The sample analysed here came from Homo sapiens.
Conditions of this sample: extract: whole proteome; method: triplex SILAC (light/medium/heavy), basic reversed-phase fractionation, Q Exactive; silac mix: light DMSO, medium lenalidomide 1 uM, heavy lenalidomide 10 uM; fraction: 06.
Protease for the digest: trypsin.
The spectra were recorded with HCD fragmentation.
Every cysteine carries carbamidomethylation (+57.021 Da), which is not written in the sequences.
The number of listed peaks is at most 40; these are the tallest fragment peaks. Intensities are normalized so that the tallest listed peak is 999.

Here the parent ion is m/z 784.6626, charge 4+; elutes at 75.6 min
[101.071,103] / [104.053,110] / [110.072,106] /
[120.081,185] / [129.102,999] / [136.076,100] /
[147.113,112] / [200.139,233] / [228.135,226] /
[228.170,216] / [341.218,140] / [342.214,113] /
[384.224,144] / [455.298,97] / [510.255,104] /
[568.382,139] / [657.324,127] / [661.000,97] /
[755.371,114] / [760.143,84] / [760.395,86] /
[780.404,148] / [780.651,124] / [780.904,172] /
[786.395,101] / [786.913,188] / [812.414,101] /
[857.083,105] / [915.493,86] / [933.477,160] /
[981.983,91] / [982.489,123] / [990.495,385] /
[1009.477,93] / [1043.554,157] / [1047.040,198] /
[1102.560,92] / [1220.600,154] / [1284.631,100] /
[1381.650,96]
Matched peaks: Q immonium 101.071 | M immonium 104.053 | H immonium 110.072 | F immonium 120.081 | y1-18 129.102 | y1 147.113 | int. NL-28 200.139 | int. NL 228.135 | b2 228.170 | int. NLI 341.218 | b3 342.214 | b4 455.298 | y4 510.255 | b5 568.382 | y5 657.324 | y13^2 755.371 | precursor-17^4 780.404 | precursor-17^4 iso1 780.651 | precursor-17^4 iso2 780.904 | b8 915.493 | y17^2 933.477 | y18-17^2 981.983 | y18-17^2 iso1 982.489 | y18^2 990.495 | y8 1009.477 | b9 1043.554 | y19^2 1047.040 | y20-17^2 1102.560 | y23^2 1284.631 | y12 1381.650
Best hit: VKNLIESMQINGSVLKN[+0.9840]GSLTNHFSFEK 98%
Modified residues: deamidation on N17
Chemical formula: C138H223N37O44S
Theoretical neutral mass: 3134.6070 Da
Matched intensity: 82%
Protein match: Trifunctional purine biosynthetic protein adenosine-3 (GART, P22102)
Taxon: Homo sapiens
Residues whose order the peaks leave open: V1-K2, E6-M8, G12-L15, N17-L20, T21-H23, S25-E27